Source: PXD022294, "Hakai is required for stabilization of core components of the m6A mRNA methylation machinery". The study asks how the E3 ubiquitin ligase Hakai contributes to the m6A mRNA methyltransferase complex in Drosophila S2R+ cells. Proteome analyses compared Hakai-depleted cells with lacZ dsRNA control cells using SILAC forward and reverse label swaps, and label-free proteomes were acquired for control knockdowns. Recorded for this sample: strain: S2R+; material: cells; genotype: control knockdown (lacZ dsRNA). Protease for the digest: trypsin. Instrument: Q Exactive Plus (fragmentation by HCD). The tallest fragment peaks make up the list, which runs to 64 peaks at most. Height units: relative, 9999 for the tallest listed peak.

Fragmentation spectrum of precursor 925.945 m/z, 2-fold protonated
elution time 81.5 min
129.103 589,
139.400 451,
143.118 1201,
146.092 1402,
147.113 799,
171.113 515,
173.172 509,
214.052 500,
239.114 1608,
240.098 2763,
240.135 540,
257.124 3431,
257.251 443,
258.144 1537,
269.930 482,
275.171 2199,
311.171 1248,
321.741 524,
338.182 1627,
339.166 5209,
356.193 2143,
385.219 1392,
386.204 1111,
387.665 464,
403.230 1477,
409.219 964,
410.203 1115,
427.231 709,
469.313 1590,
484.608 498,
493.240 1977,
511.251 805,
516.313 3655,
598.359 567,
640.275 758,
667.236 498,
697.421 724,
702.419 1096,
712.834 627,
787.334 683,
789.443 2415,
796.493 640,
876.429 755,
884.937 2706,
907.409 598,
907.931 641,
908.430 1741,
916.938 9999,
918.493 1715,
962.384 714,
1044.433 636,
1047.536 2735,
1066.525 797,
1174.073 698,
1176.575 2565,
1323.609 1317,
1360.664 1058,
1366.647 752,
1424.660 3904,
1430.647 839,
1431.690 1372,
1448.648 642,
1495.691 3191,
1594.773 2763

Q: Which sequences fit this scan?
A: QQVATM(+15.99)EEESSVLQQK (0.99)

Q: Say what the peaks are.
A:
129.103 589 y1-H2O,
139.400 451 unknown,
143.118 1201 int(VA-CO),
146.092 1402 unknown,
147.113 799 y1,
171.113 515 int(VA),
173.172 509 unknown,
214.052 500 unknown,
239.114 1608 b2-H2O,
240.098 2763 b2-NH3,
240.135 540 unknown,
257.124 3431 b2,
257.251 443 unknown,
258.144 1537 y2-NH3,
269.930 482 unknown,
275.171 2199 y2,
311.171 1248 unknown,
321.741 524 unknown,
338.182 1627 b3-H2O,
339.166 5209 b3-NH3,
356.193 2143 b3,
385.219 1392 y3-H2O,
386.204 1111 y3-NH3,
387.665 464 unknown,
403.230 1477 y3,
409.219 964 b4-H2O,
410.203 1115 b4-NH3,
427.231 709 b4,
469.313 1590 unknown,
484.608 498 unknown,
493.240 1977 unknown,
511.251 805 b5-NH3,
516.313 3655 y4,
598.359 567 y5-NH3,
640.275 758 unknown,
667.236 498 unknown,
697.421 724 unknown,
702.419 1096 y6,
712.834 627 y12++,
787.334 683 b7-NH3,
789.443 2415 y7,
796.493 640 unknown,
876.429 755 unknown,
884.937 2706 unknown,
907.409 598 unknown,
907.931 641 unknown,
908.430 1741 unknown,
916.938 9999 p-H2O++,
918.493 1715 y8,
962.384 714 unknown,
1044.433 636 b9-H2O,
1047.536 2735 y9,
1066.525 797 unknown,
1174.073 698 unknown,
1176.575 2565 y10,
1323.609 1317 y11,
1360.664 1058 y12-CH4SO,
1366.647 752 unknown,
1424.660 3904 y12,
1430.647 839 b13-H2O,
1431.690 1372 y13-CH4SO,
1448.648 642 b13,
1495.691 3191 y13,
1594.773 2763 y14

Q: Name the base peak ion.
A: You are looking at p-H2O++ at m/z 916.938, which corresponds to the whole peptide after loss of water.

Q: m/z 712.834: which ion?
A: The peak at m/z 712.834 comes from y12++, that is, the last 12 residues (TMEEESSVLQQK), charge 2+.